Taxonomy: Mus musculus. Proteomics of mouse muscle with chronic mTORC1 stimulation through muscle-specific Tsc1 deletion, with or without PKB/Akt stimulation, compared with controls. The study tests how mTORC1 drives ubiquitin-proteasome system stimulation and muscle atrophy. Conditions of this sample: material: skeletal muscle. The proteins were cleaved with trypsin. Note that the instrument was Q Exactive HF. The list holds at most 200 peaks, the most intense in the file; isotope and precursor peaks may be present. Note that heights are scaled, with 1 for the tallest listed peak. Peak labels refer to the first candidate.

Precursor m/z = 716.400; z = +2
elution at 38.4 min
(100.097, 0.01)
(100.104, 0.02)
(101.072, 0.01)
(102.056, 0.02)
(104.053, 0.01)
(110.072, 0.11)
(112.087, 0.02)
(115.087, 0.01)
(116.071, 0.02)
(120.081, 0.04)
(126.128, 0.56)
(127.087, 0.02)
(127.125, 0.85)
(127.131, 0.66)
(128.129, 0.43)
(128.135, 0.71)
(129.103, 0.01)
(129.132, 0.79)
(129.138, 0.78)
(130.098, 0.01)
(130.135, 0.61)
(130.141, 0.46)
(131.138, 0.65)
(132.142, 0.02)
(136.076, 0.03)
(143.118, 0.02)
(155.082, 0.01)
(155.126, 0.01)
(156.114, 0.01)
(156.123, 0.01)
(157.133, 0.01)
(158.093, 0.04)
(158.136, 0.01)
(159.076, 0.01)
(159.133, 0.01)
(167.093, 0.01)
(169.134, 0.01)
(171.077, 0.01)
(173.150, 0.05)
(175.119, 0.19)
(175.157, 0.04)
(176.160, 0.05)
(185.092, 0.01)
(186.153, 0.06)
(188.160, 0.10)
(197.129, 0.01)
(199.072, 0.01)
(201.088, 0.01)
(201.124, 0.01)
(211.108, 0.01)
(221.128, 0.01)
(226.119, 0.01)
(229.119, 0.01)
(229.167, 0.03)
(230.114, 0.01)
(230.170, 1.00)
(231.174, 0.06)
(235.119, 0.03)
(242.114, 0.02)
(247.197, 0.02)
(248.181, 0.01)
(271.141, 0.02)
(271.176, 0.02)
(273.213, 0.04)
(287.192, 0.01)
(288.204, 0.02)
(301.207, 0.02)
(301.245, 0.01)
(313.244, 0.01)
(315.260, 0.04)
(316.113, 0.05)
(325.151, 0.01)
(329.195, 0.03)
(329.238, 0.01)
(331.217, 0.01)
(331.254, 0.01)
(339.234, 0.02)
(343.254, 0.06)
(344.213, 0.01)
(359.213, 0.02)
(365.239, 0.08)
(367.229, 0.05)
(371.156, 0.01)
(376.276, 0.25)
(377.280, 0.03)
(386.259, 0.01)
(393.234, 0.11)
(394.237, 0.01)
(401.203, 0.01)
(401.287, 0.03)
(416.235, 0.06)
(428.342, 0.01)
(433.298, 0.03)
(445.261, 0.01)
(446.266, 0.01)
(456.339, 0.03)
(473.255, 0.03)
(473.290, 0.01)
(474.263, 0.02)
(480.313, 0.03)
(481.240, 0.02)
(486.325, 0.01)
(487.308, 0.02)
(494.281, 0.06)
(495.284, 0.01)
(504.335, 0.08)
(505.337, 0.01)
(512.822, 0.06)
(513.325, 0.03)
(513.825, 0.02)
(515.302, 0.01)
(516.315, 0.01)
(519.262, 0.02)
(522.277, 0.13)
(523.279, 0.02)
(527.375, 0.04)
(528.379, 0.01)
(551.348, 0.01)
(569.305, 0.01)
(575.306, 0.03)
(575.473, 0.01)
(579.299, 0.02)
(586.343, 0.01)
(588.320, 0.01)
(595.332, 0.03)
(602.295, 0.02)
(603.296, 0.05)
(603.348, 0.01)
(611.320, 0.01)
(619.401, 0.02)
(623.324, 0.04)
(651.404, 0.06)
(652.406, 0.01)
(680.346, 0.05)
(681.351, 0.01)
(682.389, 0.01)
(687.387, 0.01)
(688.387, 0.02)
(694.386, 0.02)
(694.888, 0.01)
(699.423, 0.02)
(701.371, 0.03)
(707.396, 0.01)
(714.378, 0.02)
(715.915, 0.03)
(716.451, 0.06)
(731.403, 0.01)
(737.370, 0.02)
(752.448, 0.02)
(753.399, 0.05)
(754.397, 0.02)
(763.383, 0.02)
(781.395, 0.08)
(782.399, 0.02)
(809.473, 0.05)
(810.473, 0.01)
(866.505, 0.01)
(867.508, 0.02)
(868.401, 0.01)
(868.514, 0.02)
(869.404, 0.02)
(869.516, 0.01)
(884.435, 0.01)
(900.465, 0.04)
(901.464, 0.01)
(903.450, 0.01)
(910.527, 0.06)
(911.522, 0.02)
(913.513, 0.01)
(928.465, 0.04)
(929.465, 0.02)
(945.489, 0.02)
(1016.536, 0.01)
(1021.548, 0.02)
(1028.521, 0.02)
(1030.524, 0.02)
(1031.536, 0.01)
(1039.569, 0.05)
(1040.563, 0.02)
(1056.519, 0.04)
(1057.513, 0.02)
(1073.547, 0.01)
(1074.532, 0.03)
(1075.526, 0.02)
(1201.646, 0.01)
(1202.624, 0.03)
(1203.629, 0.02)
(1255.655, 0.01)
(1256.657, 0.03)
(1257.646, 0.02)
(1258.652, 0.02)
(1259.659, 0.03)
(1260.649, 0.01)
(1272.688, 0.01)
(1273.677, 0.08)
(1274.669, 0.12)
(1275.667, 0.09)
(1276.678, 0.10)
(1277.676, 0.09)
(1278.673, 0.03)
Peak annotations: 230.170 = intact tag; 127.125 = reporter; 129.132 = reporter; 129.138 = reporter; 128.135 = reporter; 127.131 = reporter; 131.138 = reporter; 130.135 = reporter; 126.128 = reporter; 130.141 = reporter; 128.129 = reporter; 376.276 = y1; 522.277 = b2; 393.234 = b1; 504.335 = y2; 365.239 = a1; 781.395 = b5; 651.404 = y3; 910.527 = y6; 494.281 = a2; 231.174 = intact tag M+1; 809.473 = y5; 1039.569 = y7; 753.399 = a5; 680.346 = b4; 928.465 = b6; 623.324 = b3; 120.081 = immonium F; 900.465 = a6; 1056.519 = b7; 136.076 = immonium Y; 595.332 = a3; 377.280 = y1 M+1; 487.308 = y2-NH3; 911.522 = y6 M+1; 752.448 = y4; 1021.548 = y7-H2O; 782.399 = b5 M+1; 102.056 = immonium E; 763.383 = b5-H2O; 1057.513 = b7 M+1; 929.465 = b6 M+1; 754.397 = a5 M+1; 132.142 = reporter M+1; 1028.521 = a7; 523.279 = b2 M+1; 101.072 = immonium Q; 810.473 = y5 M+1; 505.337 = y2 M+1; 901.464 = a6 M+1; 652.406 = y3 M+1; 495.284 = a2 M+1; 681.351 = b4 M+1; 394.237 = b1 M+1; 486.325 = y2-H2O; 707.396 = prec-H2O++
Leading candidate: (+229.16)-YETGTFQK(+229.16) [0.99]
Modified residues: a TMT 6/10/11-plex tag on the N-terminus and a TMT 6/10/11-plex tag on K8
Formula: C60[13C]8H104N12[15N]2O19
Calculated mass: 1430.7811 Da
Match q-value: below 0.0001
Protein: Thymidylate kinase (Dtymk, P97930)
Order taken from the database: none